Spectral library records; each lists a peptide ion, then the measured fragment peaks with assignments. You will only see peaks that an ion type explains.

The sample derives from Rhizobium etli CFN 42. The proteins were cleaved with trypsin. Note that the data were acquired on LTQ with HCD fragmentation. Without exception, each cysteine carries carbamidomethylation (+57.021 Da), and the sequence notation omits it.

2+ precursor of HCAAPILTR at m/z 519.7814
110.07 | 67 imm H
158.09 | 7 y1-NH3
175.12 | 58 y1
298.10 | 42 b2
303.11 | 7 int. CAA
351.13 | 7 b3-H2O
369.14 | 8 b3
440.17 | 11 b4
599.39 | 34 y5
670.43 | 21 y6
741.47 | 81 y7
901.50 | 100 y8
Certainty: near certain

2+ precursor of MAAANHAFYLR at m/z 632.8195
110.07 | 18 imm H
120.08 | 73 imm F
175.09 | 51 a2
175.12 | 78 y1
203.09 | 56 b2
274.12 | 73 b3
317.17 | 11 a4
345.16 | 14 b4
403.72 | 33 y6++
451.27 | 19 y3
452.23 | 11 y7-NH3++
460.74 | 24 y7++
496.26 | 29 y8++
523.27 | 22 y9-NH3++
531.78 | 68 y9++
558.79 | 12 y10-NH3++
567.30 | 55 y10++
596.26 | 18 b6
598.34 | 47 y4
624.31 | 47 precursor-NH3++
667.30 | 12 b7
669.37 | 100 y5
806.43 | 90 y6
920.48 | 87 y7
991.52 | 66 y8
1062.55 | 63 y9
1133.59 | 32 y10
Certainty: near certain